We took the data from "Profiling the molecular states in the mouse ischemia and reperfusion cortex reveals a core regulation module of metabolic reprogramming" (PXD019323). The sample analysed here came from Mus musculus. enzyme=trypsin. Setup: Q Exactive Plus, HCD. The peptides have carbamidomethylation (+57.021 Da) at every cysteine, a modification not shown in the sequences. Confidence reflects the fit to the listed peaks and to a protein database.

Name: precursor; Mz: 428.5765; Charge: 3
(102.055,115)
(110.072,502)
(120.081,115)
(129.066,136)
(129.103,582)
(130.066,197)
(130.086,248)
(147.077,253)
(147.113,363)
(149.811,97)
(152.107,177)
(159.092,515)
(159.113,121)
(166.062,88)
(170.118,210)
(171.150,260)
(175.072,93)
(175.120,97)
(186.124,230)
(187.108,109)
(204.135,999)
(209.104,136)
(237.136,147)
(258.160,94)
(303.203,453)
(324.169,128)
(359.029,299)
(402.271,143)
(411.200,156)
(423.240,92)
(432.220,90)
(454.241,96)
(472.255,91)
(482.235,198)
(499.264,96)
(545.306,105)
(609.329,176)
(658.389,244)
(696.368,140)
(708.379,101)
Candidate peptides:
1) SSVHAK[+86.0368]WVVGK, probability 90%
Monoisotopic mass: 1282.7034 Da
Precursor error: +3.3 ppm
Protein match: Small ribosomal subunit protein uS17m (Mrps17, Q9CQE3)
Residues: 6-16
Species: Mus musculus
Measured neutral mass: 1282.708 Da
Labelled peaks: 110.072 -> immonium H; 129.103 -> y1-18; 130.086 -> y1-17; 147.077 -> a2; 147.113 -> y1; 152.107 -> y3^2+; 159.092 -> immonium W; 175.072 -> b2; 186.124 -> y2-18; 187.108 -> y2-17; 204.135 -> y2; 209.104 -> int. HA; 237.136 -> int. VH; 303.203 -> y3; 324.169 -> int. SVH; 402.271 -> y4; 411.200 -> b4; 454.241 -> a5; 472.255 -> int. AK[+86.0368]W; 482.235 -> b5; 696.368 -> b6